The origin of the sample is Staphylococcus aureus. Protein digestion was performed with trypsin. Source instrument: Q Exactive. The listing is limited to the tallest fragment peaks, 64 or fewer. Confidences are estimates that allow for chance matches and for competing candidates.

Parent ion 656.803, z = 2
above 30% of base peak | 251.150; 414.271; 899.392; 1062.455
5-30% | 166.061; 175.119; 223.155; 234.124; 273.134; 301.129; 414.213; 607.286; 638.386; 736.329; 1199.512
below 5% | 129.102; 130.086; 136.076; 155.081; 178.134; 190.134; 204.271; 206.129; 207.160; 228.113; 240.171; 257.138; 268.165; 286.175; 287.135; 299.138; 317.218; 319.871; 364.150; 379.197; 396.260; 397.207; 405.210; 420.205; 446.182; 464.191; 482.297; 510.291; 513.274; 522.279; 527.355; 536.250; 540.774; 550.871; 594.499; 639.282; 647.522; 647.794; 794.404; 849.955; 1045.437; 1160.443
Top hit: IHYYEAMTER
Confidence in the match: high
Alternatives: none found
Chemical formula: C58H85N15O18S
Monoisotopic mass: 1311.5918 Da
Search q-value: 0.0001
Taxon: Staphylococcus aureus
Measured neutral mass: 1311.591 Da
Residues the ladder does not order: T8-E9
Peak assignments: y1 175.119, y3 405.210, y4 536.250, y5 607.286, y6 736.329, y7 899.392, y8 1062.455, y9 1199.512, b2 251.150, b3 414.213, y2-NH3 287.135, y8-NH3 1045.437, a2 223.155, prec-H2O++ 647.794, internal HY-CO 273.134, internal HY 301.129, internal YEA 364.150, internal HYY 464.191, imm(Y) 136.076